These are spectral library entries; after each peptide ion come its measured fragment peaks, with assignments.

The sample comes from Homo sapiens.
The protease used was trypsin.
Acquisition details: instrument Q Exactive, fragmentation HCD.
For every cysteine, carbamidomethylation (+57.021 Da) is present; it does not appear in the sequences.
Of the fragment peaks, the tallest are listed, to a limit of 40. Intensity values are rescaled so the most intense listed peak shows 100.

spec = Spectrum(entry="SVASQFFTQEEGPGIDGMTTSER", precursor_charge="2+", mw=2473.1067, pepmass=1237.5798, productMz=[175.120, 187.110, 204.089, 216.101, 258.147, 287.139, 391.198, 434.209, 455.227, 473.245, 492.241, 593.297, 602.310, 603.296, 620.309, 749.359, 767.384, 781.357, 868.422, 896.389, 1163.556, 1164.533, 1220.582, 1221.567, 1222.553, 1229.572, 1331.578, 1349.617, 1350.602, 1449.614, 1478.630, 1588.724, 1589.675, 1606.678, 1689.751, 1707.722, 1854.781, 1855.833, 2001.831, 2002.907], rel_int=[14, 13, 10, 7, 10, 9, 11, 8, 11, 8, 14, 24, 19, 10, 12, 10, 7, 56, 8, 47, 58, 26, 100, 54, 15, 13, 11, 45, 26, 7, 44, 8, 15, 29, 7, 52, 38, 30, 20, 11], ann=["y_1+", "b_2+", "", "internal-SQ", "b_3+", "y_2-NH3+", "y_3+", "internal-ASQF", "b_5-H2O+", "b_5+", "y_4+", "y_5+", "b_6-H2O+", "", "b_6+", "b_7-H2O+", "b_7+", "y_7+", "b_8+", "y_8+", "y_11+", "", "y_12+", "", "", "", "y_13-H2O+", "y_13+", "", "", "y_14+", "y_15-H2O+", "y_15-NH3+", "y_15+", "y_16-H2O+", "y_16+", "y_17+", "", "", ""])
Confidence in the match: 0.99

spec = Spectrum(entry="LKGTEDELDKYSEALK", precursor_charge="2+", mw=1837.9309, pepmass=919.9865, productMz=[129.104, 130.087, 147.115, 242.190, 260.200, 331.239, 430.230, 491.187, 506.308, 529.296, 547.315, 583.312, 634.294, 644.330, 710.367, 755.367, 773.387, 774.368, 790.387, 799.396, 806.428, 833.425, 838.470, 846.935, 856.450, 863.443, 901.507, 902.462, 910.967, 953.506, 1001.496, 1066.566, 1195.637, 1292.630, 1310.670, 1311.629, 1439.675, 1440.658, 1579.722, 1597.741], rel_int=[100, 11, 25, 22, 17, 15, 15, 12, 22, 12, 15, 12, 18, 17, 17, 12, 20, 12, 34, 83, 15, 12, 31, 26, 13, 48, 21, 33, 62, 17, 25, 16, 22, 12, 25, 14, 19, 11, 18, 50], ann=["y_1-H2O+", "y_1-NH3+", "y_1+", "b_2+", "y_2+", "y_3+", "", "", "", "b_5+", "y_5+", "", "", "b_6+", "y_6+", "b_7-H2O+", "b_7+", "", "b_14++", "y_14++", "", "", "y_7+", "b_15++", "", "y_15++", "", "", "precursor-H2O++", "y_8+", "b_9+", "y_9+", "y_10+", "b_11+", "y_11+", "", "y_12+", "", "b_14+", "y_14+"])
Confidence in the match: 0.99